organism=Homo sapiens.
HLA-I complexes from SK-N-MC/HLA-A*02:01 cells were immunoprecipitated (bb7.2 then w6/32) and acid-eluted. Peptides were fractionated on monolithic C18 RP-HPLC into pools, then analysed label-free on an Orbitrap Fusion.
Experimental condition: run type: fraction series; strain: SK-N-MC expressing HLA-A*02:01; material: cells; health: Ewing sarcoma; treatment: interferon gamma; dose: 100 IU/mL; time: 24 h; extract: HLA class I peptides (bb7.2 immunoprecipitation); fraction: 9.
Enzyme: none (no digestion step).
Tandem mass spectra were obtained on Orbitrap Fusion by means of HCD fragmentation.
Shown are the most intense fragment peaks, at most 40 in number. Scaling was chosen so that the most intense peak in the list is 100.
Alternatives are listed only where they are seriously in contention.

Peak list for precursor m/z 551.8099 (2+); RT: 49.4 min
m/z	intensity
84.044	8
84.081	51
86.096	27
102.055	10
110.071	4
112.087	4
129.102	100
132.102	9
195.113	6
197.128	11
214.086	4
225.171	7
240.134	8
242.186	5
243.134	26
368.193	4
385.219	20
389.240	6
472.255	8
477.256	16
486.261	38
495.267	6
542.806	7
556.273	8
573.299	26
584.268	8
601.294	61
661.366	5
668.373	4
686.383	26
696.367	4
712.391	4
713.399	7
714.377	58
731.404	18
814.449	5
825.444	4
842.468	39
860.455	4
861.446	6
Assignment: RLDSELKEL [0.99]
Modified residues: none | Calculated mass: 1101.6030 Da | Precursor error: +2.0 ppm | Explained intensity: 69% | Bond coverage: 6 of 8 | Species: Homo sapiens | Observed mass: 1101.605 Da | Order taken from the database: R1-D3
Fragment assignments:
- E-H2O immonium, 84.044
- K-NH3 immonium, 84.081
- L/I immonium, 86.096
- E immonium, 102.055
- R-NH3 immonium, 112.087
- y1, 132.102
- internal LK, 242.186
- y2-H2O, 243.134
- b3-NH3, 368.193
- b3, 385.219
- y3, 389.240
- b4, 472.255
- b8-H2O(2+), 477.256
- b8(2+), 486.261
- precursor-H2O(2+), 542.806
- a5, 573.299
- b5-NH3, 584.268
- b5, 601.294
- a6, 686.383
- b6-H2O, 696.367
- b6, 714.377
- b7-NH3, 825.444
- b7, 842.468